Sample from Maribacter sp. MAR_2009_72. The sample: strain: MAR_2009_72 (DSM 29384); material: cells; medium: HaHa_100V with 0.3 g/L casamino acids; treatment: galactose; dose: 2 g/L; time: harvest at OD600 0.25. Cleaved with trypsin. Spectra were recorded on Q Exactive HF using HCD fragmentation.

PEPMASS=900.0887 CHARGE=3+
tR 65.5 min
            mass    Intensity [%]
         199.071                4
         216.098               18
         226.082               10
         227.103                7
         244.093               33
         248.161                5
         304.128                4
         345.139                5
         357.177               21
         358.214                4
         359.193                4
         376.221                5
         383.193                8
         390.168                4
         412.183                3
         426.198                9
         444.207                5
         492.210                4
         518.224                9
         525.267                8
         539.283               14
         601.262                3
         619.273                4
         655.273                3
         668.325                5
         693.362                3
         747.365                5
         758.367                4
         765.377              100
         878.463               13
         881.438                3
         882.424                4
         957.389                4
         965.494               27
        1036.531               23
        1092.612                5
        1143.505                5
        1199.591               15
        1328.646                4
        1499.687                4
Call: NEISVNTSYFTNEYASLPEYQTK
Probability: 99%
Modifications: none
Calculated mass: 2697.2446 Da
Explained intensity: 88%
Measured neutral mass: 2697.244 Da
Order not shown by the fragments: N1-E2, V5-T7, S8-N12, T22-K23
Peak labels: 216.098 = a2, 226.082 = b2-H2O, 227.103 = int(PE), 244.093 = b2, 248.161 = y2, 345.139 = int(TNE), 357.177 = b3, 359.193 = y3-NH3, 376.221 = y3, 383.193 = y6++, 390.168 = int(PEY), 426.198 = b4-H2O, 444.207 = b4, 492.210 = int(FTNE), 518.224 = int(PEYQ), 525.267 = b5-H2O, 539.283 = y4, 619.273 = int(PEYQT), 668.325 = y5, 747.365 = y6-H2O, 758.367 = b7, 765.377 = y6, 878.463 = y7, 965.494 = y8, 1036.531 = y9, 1199.591 = y10, 1328.646 = y11